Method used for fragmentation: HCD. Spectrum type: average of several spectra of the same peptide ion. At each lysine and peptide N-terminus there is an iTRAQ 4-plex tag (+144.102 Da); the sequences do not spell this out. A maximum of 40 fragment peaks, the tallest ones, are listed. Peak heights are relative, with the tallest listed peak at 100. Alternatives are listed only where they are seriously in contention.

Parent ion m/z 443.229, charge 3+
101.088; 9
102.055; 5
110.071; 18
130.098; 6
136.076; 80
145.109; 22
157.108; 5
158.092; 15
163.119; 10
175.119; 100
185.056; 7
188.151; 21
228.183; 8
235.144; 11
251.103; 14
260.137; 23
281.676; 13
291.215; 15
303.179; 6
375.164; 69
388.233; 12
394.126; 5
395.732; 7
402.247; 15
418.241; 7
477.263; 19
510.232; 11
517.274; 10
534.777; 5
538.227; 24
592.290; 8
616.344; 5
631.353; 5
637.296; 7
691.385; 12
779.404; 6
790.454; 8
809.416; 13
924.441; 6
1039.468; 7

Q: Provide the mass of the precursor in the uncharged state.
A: 1326.665 Da, where the mass equals 3 times (m/z − 1.00728).

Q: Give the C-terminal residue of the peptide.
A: It is arginine (R).

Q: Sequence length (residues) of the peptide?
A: Its length is 8 residues.

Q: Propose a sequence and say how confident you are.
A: DDYVEKDR
ID confidence: 99%

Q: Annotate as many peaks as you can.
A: y1+ at 175.12, Imm-Y at 136.08, b2+ at 375.16, b3+ at 538.23, b1+ at 260.14, cleaved tag at 145.11, y6++ at 477.26, y1-NH3+ at 158.09, internal-EK at 402.25, y3++ at 281.68, y4+ at 691.39, internal-KD at 388.23, a3+ at 510.23, internal-EKD at 517.27, y5+ at 790.45, y5++ at 395.73, b4+ at 637.30, y7++ at 534.78, internal-VEKD at 616.34, y1-H2O+ at 157.11, Imm-E at 102.06

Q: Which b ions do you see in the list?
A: b1, b2, b3 and b4.

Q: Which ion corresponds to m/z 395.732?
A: The ion at m/z 395.732 is y5++, corresponding to the last 5 residues (VEKDR), charge 2+.